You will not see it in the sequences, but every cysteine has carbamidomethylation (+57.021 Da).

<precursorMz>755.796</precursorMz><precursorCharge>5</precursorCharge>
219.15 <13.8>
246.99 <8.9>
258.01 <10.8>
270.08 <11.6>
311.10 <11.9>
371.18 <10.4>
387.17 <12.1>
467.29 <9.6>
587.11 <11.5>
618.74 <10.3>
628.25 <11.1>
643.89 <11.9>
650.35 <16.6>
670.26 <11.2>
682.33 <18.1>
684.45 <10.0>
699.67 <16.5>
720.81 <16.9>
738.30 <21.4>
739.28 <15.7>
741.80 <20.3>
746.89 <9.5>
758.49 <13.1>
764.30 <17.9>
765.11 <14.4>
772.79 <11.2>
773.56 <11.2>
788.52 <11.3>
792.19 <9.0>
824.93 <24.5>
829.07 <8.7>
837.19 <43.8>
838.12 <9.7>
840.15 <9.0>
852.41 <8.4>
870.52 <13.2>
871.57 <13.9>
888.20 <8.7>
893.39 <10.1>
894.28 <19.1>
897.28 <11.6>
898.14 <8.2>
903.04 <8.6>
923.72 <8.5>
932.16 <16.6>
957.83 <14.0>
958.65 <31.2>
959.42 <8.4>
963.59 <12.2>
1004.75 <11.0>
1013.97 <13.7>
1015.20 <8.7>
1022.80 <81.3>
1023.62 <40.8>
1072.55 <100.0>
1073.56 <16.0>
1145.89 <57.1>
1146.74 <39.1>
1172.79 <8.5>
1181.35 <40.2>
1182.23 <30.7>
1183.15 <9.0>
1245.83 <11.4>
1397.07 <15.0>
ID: LSSVIQELLSSEQAFVEELQFLQSHHLQHLER
ID confidence: good, 90%
Alternatives: n/a
Elemental formula: C168H264N46O53 | Calculated monoisotopic mass: 3773.9377 Da | Cleavages seen: 11 of 31 | Precursor neutral mass: 3773.944 Da | Stretches of unproven order: L1-V4, I5-Q6, E7-L8, S10-Q13, E17-L19, Q20-F21, L22-L27, Q28-R32
Assigned peaks:
b3-H2O	270.08
b4	387.17
b6	628.25
y5	682.33
y11++	699.67
y18+++	764.30
y13++	837.19
b8-H2O	852.41
b8	870.52
y16++	1022.80
y17++	1072.55
y18++	1145.89
y19++	1181.35
y23++	1397.07

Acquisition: Species: Homo sapiens. Recorded for this sample: material: skeletal muscle biopsy; clinical group: healthy (no neuromuscular disorder); extract: whole tissue protein lysate, tryptic digest. Proteins were proteolysed with trypsin. The mass spectrometer used was Orbitrap Fusion Lumos, with HCD as the fragmentation method. Expect fragment mass errors of up to 0.5 m/z.